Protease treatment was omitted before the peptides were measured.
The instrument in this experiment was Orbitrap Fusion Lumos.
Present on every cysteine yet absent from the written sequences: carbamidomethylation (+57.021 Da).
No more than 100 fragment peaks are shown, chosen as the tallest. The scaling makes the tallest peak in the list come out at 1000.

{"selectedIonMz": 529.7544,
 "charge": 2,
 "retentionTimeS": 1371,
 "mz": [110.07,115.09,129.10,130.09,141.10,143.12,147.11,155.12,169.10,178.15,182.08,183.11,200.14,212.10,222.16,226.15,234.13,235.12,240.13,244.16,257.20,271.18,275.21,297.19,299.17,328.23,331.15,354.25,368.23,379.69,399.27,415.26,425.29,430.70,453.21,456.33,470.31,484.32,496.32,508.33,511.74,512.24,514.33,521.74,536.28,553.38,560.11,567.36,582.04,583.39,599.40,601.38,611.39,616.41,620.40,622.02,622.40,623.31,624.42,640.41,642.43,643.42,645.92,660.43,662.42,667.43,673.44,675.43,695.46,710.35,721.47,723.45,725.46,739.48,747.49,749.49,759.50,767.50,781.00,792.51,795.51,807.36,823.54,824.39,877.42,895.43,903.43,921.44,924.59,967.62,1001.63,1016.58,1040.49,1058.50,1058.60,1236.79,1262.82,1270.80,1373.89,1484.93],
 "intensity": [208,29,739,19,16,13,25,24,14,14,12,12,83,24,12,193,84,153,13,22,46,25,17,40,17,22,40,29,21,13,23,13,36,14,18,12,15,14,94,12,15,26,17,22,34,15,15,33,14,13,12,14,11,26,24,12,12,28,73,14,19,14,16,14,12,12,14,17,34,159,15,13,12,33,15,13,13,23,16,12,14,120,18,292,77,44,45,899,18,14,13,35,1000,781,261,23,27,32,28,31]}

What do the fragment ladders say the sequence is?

Since the precursor at m/z 529.7544 has charge 2+, its neutral mass is 1057.494 Da.

Here is the y series, read from the C-terminus and starting from water plus a proton (19.018):
y1 182.08: +163.06 = Y
y? 536.28: +354.20 = unidentified residues
y? 623.31: +87.03 = S
y? 710.35: +87.04 = S
y? 824.39: +114.04 = N
y? 921.44: +97.05 = P
From the last y ion to the whole peptide (MH+): 137.06 = H

b fragments, read from the N-terminus, starting with one proton (1.007):
b2 235.12: +234.11 = a mass that would fit A + Y, or F + S, or H + P
b? 877.42: +642.30 = unidentified residues
Difference between MH+ less water and the last b ion: 163.07 = Y

That gives HPNSS{354.20}Y; these steps do not settle the rest.

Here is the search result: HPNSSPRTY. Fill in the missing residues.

354.20 = PRT (calculated 354.202)
The peptide's calculated mass is 1057.494 Da.

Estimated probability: 0.99
Annotated peaks:
182.08,y1
536.28,y4
623.31,y5
710.35,y6
824.39,y7
921.44,y8
235.12,b2
877.42,b8
807.36,y7-NH3
903.43,y8-H2O
331.15,b3-H2O
379.69,b7-H2O 2+
430.70,b8-NH3 2+
1058.50,precursor
110.07,imm H